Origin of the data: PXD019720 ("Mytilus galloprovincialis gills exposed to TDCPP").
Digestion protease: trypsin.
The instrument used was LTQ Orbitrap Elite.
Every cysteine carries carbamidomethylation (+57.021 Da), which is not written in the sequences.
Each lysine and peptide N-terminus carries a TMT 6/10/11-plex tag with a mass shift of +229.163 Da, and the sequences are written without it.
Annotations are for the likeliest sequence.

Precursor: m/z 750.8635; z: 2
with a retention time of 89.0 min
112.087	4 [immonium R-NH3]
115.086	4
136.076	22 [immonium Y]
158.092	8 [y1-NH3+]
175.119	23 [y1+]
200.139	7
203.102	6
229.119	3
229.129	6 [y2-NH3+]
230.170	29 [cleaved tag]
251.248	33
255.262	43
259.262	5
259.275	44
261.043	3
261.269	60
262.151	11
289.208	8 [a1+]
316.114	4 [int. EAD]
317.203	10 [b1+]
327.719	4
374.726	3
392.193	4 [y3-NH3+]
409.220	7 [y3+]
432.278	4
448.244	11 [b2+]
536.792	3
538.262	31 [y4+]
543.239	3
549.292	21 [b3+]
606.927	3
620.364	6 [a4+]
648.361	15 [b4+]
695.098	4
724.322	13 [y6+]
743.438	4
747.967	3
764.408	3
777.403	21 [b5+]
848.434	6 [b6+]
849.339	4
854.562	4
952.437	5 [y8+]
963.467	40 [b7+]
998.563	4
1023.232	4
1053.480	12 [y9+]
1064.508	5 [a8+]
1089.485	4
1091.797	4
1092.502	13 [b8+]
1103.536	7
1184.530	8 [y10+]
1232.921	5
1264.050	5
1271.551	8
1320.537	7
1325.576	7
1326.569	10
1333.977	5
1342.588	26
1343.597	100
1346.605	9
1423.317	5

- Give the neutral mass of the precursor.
  It is 1499.712 Da, since (m/z − 1.00728) × 2 gives that value.

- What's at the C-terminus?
  R, that is, arginine.

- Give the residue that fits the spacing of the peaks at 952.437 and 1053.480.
  They sit 101.043 apart, and that matches threonine (T) (residue mass 101.048).

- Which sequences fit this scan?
  SMTVEADEYAR
How sure: 99%

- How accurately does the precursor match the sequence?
  Calc. m/z 750.8637, error -0.3 ppm.

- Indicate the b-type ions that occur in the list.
  b1, b2, b3, b4, b5, b6, b7 and b8.

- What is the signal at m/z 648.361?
  At m/z 648.361 the ion is b4+, which denotes the first 4 residues (SMTV), charge 1+.